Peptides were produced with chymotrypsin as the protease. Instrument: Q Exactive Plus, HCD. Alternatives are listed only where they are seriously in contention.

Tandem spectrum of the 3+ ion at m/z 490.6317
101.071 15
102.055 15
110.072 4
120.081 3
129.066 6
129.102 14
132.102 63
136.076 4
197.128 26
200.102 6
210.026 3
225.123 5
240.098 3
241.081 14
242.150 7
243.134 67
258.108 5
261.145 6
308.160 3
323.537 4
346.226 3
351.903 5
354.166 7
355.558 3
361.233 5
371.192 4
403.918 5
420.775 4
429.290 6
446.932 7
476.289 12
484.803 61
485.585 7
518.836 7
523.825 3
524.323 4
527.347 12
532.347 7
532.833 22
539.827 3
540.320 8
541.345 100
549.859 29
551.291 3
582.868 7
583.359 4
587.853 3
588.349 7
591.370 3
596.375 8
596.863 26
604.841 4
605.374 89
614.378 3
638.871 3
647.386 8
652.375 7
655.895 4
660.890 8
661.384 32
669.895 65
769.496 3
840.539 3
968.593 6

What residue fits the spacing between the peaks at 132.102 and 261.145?
Peak-to-peak difference 129.043; matches glutamate (E), residue mass 129.043.

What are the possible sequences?
KRKKVEAQLQEL
Probability: 99%
Alternatives: none in contention

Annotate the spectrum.
| m/z | ion |
|---|---|
| 132.102 | y1 |
| 261.145 | y2 |
| 769.496 | b6 |
| 840.539 | b7 |
| 420.775 | b7^2 |
| 968.593 | b8 |
| 484.803 | b8^2 |
| 541.345 | b9^2 |
| 605.374 | b10^2 |
| 669.895 | b11^2 |
| 243.134 | y2-H2O |
| 371.192 | y3-H2O |
| 476.289 | b8-NH3^2 |
| 532.833 | b9-NH3^2 |
| 596.863 | b10-NH3^2 |
| 660.890 | b11-H2O^2 |
| 661.384 | b11-NH3^2 |
| 200.102 | internal AQ |
| 240.098 | internal QE-H2O |
| 242.150 | internal QL |
| 258.108 | internal QE |
| 101.071 | imm(Q) |
| 102.055 | imm(E) |

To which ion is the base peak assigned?
m/z 541.345 is identified as b9^2, representing the first 9 residues (KRKKVEAQL), charge 2+.

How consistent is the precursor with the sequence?
A theoretical m/z of 490.6315 puts the error at +0.5 ppm.